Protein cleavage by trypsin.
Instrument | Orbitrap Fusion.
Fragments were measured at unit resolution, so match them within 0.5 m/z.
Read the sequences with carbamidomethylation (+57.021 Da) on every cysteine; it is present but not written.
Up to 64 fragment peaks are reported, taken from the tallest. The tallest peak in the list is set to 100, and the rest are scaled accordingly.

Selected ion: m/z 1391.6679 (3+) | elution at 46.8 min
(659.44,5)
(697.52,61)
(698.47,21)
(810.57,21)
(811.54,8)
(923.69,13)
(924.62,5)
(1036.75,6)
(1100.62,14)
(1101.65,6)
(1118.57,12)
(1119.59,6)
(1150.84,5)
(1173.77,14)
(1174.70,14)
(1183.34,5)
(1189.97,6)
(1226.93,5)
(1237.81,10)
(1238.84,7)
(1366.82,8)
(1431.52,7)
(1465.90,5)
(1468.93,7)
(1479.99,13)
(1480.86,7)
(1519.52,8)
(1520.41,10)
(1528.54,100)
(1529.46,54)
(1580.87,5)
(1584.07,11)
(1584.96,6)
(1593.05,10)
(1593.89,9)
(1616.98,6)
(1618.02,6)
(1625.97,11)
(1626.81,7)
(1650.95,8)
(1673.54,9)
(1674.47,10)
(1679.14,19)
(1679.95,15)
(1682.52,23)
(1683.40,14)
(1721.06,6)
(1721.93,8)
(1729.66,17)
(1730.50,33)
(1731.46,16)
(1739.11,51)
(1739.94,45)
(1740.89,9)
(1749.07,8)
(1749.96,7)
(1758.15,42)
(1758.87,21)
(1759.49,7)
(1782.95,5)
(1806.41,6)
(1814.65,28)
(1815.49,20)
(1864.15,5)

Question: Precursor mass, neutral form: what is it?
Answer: The expression (m/z − 1.00728) × 3 evaluates to 4171.982 Da.

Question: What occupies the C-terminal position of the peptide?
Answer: That is arginine (R).

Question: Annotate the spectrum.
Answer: 697.52: y7 | 810.57: y8 +L | 923.69: y9 +L | 1036.75: y10 +L | 1150.84: y11 +N | 1237.81: y12 +S | 1366.82: y13 +E | 1465.90: y14 +V | 1580.87: y15 +D | 1782.95: y17 +SD | 1189.97: y22^2+ | 1431.52: y26^2+ | 1479.99: y27^2+ +P | 1528.54: y28^2+ +P | 1593.05: y29^2+ +E | 1679.14: y31^2+ +GD | 1729.66: y32^2+ +T | 1758.15: y33^2+ +G | 1814.65: y34^2+ +L | 1864.15: y35^2+ +V | 659.44: b6 | 1118.57: b11 | 1468.93: b27^2+ | 1625.97: b30^2+ +SNL | 1682.52: b31^2+ +L | 1739.11: b32^2+ +L | 1519.52: y28-18^2+ | 1749.07: y33-18^2+ | 1616.98: b30-18^2+ | 1673.54: b31-18^2+ | 1100.62: b11-18 or y30^3+ | 811.54: y8 isotope | 924.62: y9 isotope | 1119.59: b11 isotope | 1238.84: y12 isotope

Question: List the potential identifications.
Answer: VSM(ox)LVLGTGDEPPPEEQNHDNDSDDVESNLLLPAGIALR, firm, 99%